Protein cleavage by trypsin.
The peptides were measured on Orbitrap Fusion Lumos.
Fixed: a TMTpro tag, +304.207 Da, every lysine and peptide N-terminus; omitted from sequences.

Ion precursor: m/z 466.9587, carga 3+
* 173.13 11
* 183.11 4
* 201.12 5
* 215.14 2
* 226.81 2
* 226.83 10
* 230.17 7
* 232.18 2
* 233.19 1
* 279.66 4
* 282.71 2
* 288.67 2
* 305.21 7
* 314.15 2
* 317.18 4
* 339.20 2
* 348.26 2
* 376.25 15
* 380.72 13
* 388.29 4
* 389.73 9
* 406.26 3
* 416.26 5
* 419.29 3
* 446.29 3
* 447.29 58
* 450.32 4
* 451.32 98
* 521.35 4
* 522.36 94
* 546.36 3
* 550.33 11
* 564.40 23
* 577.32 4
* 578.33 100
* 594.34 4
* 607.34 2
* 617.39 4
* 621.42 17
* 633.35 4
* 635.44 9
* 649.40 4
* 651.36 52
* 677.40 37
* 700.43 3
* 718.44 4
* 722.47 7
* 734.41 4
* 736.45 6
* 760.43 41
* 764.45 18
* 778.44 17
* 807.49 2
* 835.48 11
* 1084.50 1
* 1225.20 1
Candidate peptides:
- AAMVTVAK - 99%
Modified residues: only the fixed ones
Chemical formula: C50[13C]14H113N11[15N]4O16S
Calculated mass: 1397.8562 Da
Precursor mass error: -1.3 ppm
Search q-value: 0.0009
Measured neutral mass: 1397.854 Da
Assignments: {"173.13": "internal-VT-CO", "183.11": "internal-VT-H2O", "201.12": "internal-VT", "305.21": "tag ion", "348.26": "a1", "376.25": "b1", "419.29": "a2", "447.29": "b2", "451.32": "y1", "522.36": "y2", "550.33": "a3", "578.33": "b3", "621.42": "y3", "649.40": "a4", "677.40": "b4", "722.47": "y4", "760.43": "b5-H2O", "778.44": "b5"}